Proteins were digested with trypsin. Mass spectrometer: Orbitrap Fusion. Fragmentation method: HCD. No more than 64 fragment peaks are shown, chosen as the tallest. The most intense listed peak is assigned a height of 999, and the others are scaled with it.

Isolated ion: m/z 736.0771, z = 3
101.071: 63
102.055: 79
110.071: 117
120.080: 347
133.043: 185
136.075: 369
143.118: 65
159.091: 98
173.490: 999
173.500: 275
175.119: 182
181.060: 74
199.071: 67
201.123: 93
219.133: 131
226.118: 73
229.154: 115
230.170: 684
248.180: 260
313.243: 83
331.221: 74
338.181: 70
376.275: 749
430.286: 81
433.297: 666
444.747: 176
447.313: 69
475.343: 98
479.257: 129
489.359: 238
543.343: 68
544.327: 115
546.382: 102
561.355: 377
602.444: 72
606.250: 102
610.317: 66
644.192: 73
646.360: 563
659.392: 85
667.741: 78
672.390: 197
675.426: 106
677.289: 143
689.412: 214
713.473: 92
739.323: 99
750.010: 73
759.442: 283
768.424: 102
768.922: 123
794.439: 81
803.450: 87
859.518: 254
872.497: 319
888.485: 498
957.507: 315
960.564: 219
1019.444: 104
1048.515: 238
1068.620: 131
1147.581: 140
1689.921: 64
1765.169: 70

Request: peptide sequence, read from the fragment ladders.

The neutral mass calculated from the precursor m/z 736.0771 and charge 3+ is 2205.209 Da.

y ladder as read from the C-terminus, with water plus a proton (19.018) as the base:
y1 376.275: +357.257 = K(+229.16)
y2 433.297: +57.022 = G
y3 561.355: +128.058 = Q
y4 689.412: +128.057 = Q
y6 859.518: +170.106 = maybe A + V, or G + L/I; order not shown
y7 960.564: +101.046 = T
Subtract the last y ion from the whole peptide (MH+): 1245.65 = an unresolved gap

b-ion ladder, read starting at the N-terminus, from a single proton (1.007):
b1 331.221: +330.214 = T with the terminal +229.16
b2 430.286: +99.065 = V
b4 646.360: +216.074 = maybe D + T, or E + S; order not shown
b5 759.442: +113.082 = L/I
b6 888.485: +129.043 = E
b7 1048.515: +160.030 = C(+57.02)
b8 1147.581: +99.066 = V

Between the cleavages of b 1147.581 and y 960.564, by the precursor mass: 99.08 = V

These singly charged ions give only part of the sequence: [TMT6plex]-TV[gap 216.074]LEC[Carbamidomethyl]VVT[gap 170.106]QQGK[TMT6plex]. Any L could be I.

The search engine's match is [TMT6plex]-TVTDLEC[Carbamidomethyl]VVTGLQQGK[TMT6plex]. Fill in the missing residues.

- TD: calculated 216.075, observed 216.074
- GL: calculated 170.106, observed 170.106
Calculated mass 2205.208 Da; observed 2205.209 Da.

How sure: 99%
Annotated peaks: 101.071 is Imm-Q, 102.055 is Imm-E, 133.043 is Imm-C(cam), 230.170 is tag ion, 331.221 is b1, 376.275 is y1, 430.286 is b2, 433.297 is y2, 543.343 is y3-18, 544.327 is y3-17, 561.355 is y3, 646.360 is b4, 672.390 is y4-17, 689.412 is y4, 759.442 is b5, 859.518 is y6, 888.485 is b6, 960.564 is y7, 1048.515 is b7, 1147.581 is b8